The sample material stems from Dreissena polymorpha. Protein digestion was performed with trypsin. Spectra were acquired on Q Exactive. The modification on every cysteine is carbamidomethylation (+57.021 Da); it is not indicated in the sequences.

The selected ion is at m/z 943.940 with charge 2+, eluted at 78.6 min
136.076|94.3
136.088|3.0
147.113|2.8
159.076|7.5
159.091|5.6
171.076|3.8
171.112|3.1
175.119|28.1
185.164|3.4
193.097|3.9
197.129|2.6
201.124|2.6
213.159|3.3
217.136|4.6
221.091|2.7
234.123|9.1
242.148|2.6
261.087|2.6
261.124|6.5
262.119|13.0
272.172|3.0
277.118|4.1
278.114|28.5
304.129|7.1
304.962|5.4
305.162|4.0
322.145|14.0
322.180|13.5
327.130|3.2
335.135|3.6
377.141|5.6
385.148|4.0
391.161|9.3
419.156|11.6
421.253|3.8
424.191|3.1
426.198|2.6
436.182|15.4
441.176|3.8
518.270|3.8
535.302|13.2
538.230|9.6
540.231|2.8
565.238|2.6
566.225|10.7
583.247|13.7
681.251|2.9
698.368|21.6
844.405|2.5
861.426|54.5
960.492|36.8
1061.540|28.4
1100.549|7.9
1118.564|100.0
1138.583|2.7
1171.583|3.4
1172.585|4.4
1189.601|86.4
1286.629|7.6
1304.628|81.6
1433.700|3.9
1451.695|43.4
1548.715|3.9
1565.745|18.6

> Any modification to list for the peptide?
The answer is no.

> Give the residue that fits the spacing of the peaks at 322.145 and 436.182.
The residue matching the gap of 114.037 is asparagine (N), residue mass 114.043.

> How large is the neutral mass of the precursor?
1885.865 Da; that is (m/z − 1.00728) times 2.

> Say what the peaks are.
175.119 [y1] | 421.253 [y3] | 535.302 [y4] | 698.368 [y5] | 861.426 [y6] | 960.492 [y7] | 1061.540 [y8] | 1118.564 [y9] | 1189.601 [y10] | 1304.628 [y11] | 1451.695 [y12] | 1565.745 [y13] | 159.076 [b2] | 322.145 [b3] | 436.182 [b4] | 583.247 [b5] | 305.162 [y2-NH3] | 518.270 [y4-NH3] | 844.405 [y6-NH3] | 1100.549 [y9-H2O] | 1171.583 [y10-H2O] | 1172.585 [y10-NH3] | 1286.629 [y11-H2O] | 1433.700 [y12-H2O] | 1548.715 [y13-NH3] | 304.129 [b3-H2O] | 419.156 [b4-NH3] | 565.238 [b5-H2O] | 566.225 [b5-NH3] | 681.251 [b6-NH3] | 193.097 [GY-CO internal] | 201.124 [TV internal] | 221.091 [GY internal] | 234.123 [NF-CO internal] | 262.119 [NF internal] | 278.114 [YN internal] | 335.135 [GYN internal] | 391.161 [FDAG internal] | 441.176 [YYN internal] | 136.076 [Y immonium]

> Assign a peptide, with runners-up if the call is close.
TGYNFDAGTVYYNVFR 0.99

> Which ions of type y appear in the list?
y1, y3, y4, y5, y6, y7, y8, y9, y10, y11, y12 and y13.

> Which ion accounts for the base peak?
m/z 1118.564 is due to y9, that is, the last 9 residues (GTVYYNVFR), charge 1+.